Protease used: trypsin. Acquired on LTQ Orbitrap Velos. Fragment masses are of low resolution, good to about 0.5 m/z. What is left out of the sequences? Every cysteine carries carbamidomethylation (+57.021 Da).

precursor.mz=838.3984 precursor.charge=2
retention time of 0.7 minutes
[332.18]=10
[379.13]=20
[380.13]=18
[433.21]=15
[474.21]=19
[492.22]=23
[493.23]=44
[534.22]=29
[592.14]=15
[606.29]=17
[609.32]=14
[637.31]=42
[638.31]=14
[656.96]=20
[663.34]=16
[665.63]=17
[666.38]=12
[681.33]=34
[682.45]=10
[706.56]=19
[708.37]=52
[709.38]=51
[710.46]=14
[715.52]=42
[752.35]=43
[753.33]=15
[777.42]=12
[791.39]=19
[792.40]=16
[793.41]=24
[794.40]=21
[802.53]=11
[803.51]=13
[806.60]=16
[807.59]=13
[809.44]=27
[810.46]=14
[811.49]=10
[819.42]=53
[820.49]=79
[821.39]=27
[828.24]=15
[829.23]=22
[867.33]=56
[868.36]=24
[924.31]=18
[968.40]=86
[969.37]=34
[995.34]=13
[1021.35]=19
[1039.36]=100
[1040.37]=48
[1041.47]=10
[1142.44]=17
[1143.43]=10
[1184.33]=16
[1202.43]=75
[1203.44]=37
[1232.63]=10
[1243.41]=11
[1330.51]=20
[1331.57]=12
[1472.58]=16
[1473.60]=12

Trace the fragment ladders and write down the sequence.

The precursor at m/z 838.3984 with charge 2+ has a neutral mass of 1674.782 Da.

y-ion series, C-terminus onward, starting at 19.018 (water plus a proton):
y ion 332.18: +313.16 = an unresolved gap
y ion 433.21: +101.03 = T
y ion 534.22: +101.01 = T
y ion 681.33: +147.11 = a mass that would fit F, or M(+15.99)
y ion 752.35: +71.02 = A
y ion 867.33: +114.98 = D
y ion 968.40: +101.07 = T
y ion 1039.36: +70.96 = A
y ion 1202.43: +163.07 = Y
y ion 1330.51: +128.08 = K/Q
Last y ion to MH+: 345.28 = an unresolved gap

b series, N-terminal residue first, counted from a proton (1.007):
b ion 474.21: +473.20 = an unresolved gap
b ion 637.31: +163.10 = Y
b ion 708.37: +71.06 = A
b ion 809.44: +101.07 = T
b ion 924.31: +114.87 = D
b ion 995.34: +71.03 = A
b ion 1142.44: +147.10 = a mass that would fit F, or M(+15.99)
b ion 1243.41: +100.97 = T
b ion 1472.58: +229.17 = a gap that fits D + N, or K/Q + T (order open)
What is left from the last b ion to MH+ less water: 185.20 = a gap that fits A + N, or G + K/Q (order open)

Joining the ladders at b 1472.58 and y 332.18: 127.96 = K/Q

Reading, N- to C-terminus: (345.28 Da)(K/Q)YATDA(147.10 Da)TT(K/Q)(185.20 Da) (unresolved stretches are given as masses).

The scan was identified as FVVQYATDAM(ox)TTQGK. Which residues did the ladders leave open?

The gap of 345.28 is FVV, calculated 345.205.
The gap of 147.10 is M(ox), calculated 147.035.
The gap of 185.20 is GK, calculated 185.116.
The peptide's calculated mass is 1674.792 Da.

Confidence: 0.99
Annotated peaks: 332.18 = y3+, 433.21 = y4+, 534.22 = y5+, 681.33 = y6+, 752.35 = y7+, 867.33 = y8+, 968.40 = y9+, 1039.36 = y10+, 1202.43 = y11+, 1330.51 = y12+, 715.52 = y13++, 474.21 = b4+, 637.31 = b5+, 708.37 = b6+, 809.44 = b7+, 924.31 = b8+, 995.34 = b9+, 1142.44 = b10+, 1243.41 = b11+, 1472.58 = b13+, 663.34 = y6-H2O+, 791.39 = b7-H2O+, 609.32 = a5+, 829.23 = parent-H2O++, 638.31 = b5+ isotope, 682.45 = y6+ isotope, 753.33 = y7+ isotope, 810.46 = b7+ isotope, 868.36 = y8+ isotope, 969.37 = y9+ isotope, 1040.37 = y10+ isotope, 1143.43 = b10+ isotope, 1203.44 = y11+ isotope, 1331.57 = y12+ isotope, 1473.60 = b13+ isotope